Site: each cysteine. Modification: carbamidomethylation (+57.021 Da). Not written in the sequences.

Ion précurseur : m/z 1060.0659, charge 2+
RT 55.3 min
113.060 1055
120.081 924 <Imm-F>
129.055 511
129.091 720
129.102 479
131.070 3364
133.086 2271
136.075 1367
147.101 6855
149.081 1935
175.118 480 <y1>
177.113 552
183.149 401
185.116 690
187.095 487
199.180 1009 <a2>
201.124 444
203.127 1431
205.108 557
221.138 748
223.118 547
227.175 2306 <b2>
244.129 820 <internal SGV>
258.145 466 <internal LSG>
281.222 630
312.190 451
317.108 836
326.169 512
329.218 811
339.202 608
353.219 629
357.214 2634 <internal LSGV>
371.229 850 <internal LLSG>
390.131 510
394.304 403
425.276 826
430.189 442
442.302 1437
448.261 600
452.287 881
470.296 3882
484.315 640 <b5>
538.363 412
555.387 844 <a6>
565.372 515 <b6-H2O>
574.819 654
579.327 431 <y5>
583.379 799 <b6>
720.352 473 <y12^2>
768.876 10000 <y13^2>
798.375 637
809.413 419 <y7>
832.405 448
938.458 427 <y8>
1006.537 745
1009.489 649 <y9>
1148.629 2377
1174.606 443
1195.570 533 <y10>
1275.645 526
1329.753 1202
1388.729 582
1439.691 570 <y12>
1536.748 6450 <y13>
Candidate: ILLSGVPPFWAETESGIFR - 0.99
Formula: C101H151N23O27
Calculated mass: 2118.1150 Da
Bonds covered: 10 of 18
Observed mass: 2118.117 Da
Residues the ladder does not order: L3-G5, P8-F9, T13-E14, S15-F18

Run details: Organism: Arabidopsis thaliana. Experimental condition: material: anthers; time: flower stage 12-15; genotype: wild type; extract: anti-FLAG immunoprecipitation. Digestion enzyme: trypsin. Setup: LTQ, HCD.